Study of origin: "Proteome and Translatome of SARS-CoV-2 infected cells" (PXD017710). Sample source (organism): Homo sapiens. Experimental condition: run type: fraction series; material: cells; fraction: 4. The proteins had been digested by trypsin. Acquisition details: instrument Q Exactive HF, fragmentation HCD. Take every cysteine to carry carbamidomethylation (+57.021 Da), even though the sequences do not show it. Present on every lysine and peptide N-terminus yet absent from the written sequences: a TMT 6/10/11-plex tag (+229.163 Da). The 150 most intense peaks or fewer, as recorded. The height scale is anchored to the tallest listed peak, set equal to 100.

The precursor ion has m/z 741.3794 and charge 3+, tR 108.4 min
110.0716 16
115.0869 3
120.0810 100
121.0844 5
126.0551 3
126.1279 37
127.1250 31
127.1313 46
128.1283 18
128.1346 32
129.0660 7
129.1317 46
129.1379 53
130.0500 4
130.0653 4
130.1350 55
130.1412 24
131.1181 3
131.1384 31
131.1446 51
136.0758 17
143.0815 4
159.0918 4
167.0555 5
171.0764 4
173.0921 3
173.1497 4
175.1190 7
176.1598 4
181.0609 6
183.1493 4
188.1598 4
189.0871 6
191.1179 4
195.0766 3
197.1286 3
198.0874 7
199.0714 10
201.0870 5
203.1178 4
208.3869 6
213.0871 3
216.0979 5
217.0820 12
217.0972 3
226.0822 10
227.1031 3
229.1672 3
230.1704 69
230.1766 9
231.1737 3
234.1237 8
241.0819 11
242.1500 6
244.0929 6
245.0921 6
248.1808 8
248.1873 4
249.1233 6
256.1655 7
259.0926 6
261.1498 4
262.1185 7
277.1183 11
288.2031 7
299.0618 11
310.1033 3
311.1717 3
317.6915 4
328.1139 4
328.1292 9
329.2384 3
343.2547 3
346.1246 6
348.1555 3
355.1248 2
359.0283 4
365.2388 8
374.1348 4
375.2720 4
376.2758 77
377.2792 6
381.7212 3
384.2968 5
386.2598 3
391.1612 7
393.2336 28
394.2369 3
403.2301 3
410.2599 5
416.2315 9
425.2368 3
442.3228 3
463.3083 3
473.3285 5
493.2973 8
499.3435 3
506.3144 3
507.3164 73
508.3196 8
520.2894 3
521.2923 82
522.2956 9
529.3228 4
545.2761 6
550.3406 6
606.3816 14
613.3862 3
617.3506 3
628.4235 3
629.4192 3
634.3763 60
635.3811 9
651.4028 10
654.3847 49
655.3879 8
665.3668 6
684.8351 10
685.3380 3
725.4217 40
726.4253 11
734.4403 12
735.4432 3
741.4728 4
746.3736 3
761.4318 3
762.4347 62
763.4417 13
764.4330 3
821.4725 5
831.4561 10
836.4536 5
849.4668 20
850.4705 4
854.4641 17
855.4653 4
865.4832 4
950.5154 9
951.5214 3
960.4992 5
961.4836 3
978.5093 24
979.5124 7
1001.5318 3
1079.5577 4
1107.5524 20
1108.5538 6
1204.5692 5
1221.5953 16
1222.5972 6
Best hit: YQLQSQ[+0.9840]ENFEAFMK
Probability correct: 0.99
Close rivals: none in contention
Explained intensity: 82% | Cleavages seen: 13 of 13 | From protein: Fatty acid-binding protein, liver (FABP1, P07148) | Location: 7-20 | Neutral mass: 2221.116 Da
Peak labels:
mz,ion
120.0810,imm F
121.0844,imm F 13C
126.1279,reporter ion
127.1250,reporter ion
127.1313,reporter ion
128.1283,reporter ion
128.1346,reporter ion
129.1317,reporter ion
129.1379,reporter ion
130.1350,reporter ion
130.1412,reporter ion
131.1384,reporter ion
131.1446,reporter ion
136.0758,imm Y
173.0921,EA-CO internal
189.0871,SQ[+0.9840]-CO internal
198.0874,QS-H2O internal
199.0714,SQ[+0.9840]-H2O internal
201.0870,EA internal
216.0979,QS internal
217.0820,SQ[+0.9840] internal
226.0822,EN-H2O internal
230.1704,tag ion
231.1737,tag ion 13C
234.1237,NF-CO internal
241.0819,Q[+0.9840]E-H2O internal
242.1500,QL internal
244.0929,EN internal
249.1233,FE-CO internal
259.0926,Q[+0.9840]E internal
262.1185,NF internal
277.1183,FE internal
328.1139,SQ[+0.9840]E-H2O internal
346.1246,SQ[+0.9840]E internal
348.1555,FEA internal
365.2388,a1
376.2758,y1
377.2792,y1 13C
391.1612,ENF internal
393.2336,b1
394.2369,b1 13C
493.2973,a2
507.3164,y2
508.3196,y2 13C
521.2923,b2
522.2956,b2 13C
606.3816,a3
617.3506,b3-NH3
634.3763,b3
635.3811,b3 13C
654.3847,y3
655.3879,y3 13C
725.4217,y4
726.4253,y4 13C
734.4403,a4
735.4432,a4 13C
762.4347,b4
763.4417,b4 13C
821.4725,a5
831.4561,b5-H2O
836.4536,y5-H2O
849.4668,b5
850.4705,b5 13C
854.4641,y5
855.4653,y5 13C
950.5154,a6
951.5214,a6 13C
960.4992,b6-H2O
961.4836,b6-NH3
978.5093,b6
979.5124,b6 13C
1001.5318,y6
1079.5577,a7
1107.5524,b7
1108.5538,b7 13C
1204.5692,b8-NH3
1221.5953,b8
1222.5972,b8 13C